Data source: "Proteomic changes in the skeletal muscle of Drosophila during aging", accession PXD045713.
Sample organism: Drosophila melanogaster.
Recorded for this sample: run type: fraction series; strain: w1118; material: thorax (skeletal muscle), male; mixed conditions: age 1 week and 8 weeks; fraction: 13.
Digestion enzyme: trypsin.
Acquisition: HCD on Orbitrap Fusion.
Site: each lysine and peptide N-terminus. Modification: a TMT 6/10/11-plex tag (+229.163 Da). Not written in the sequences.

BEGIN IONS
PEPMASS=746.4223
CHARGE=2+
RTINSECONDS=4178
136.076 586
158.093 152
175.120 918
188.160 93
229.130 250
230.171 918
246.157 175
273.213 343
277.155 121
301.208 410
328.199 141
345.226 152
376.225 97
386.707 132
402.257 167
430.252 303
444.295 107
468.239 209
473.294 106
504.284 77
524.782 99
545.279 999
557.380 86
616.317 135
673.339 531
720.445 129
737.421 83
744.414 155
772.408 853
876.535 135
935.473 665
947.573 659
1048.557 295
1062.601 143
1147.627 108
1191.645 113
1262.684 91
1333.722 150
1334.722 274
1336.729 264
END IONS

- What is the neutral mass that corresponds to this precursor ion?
  The neutral mass is 1490.830 Da, from (m/z − 1.00728) × 2.

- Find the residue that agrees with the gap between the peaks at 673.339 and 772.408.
  The gap comes to 99.069. The residue that fits is valine (V), residue mass 99.068.

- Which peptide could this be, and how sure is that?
  AEDAGVYLVVAR, probability 99%

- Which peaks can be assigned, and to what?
  136.076 immonium Y; 158.093 y1-NH3; 175.120 y1; 229.130 y2-NH3; 230.171 tag ion; 246.157 y2; 273.213 a1; 277.155 internal YL; 301.208 b1; 328.199 y3-NH3; 345.226 y3; 376.225 internal VYL; 402.257 a2; 430.252 b2; 444.295 y4; 545.279 b3; 557.380 y5; 616.317 b4; 673.339 b5; 720.445 y6; 737.421 parent-H2O++; 744.414 a6; 772.408 b6; 876.535 y8; 935.473 b7; 947.573 y9; 1048.557 b8; 1062.601 y10; 1147.627 b9; 1191.645 y11

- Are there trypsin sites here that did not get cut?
  None.

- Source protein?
  Titin (sls, Q9I7U4), residues 1091 to 1102.

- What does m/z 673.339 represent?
  The signal at m/z 673.339 is annotated b5: the first 5 residues (AEDAG), charge 1+.

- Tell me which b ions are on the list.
  b1, b2, b3, b4, b5, b6, b7, b8 and b9.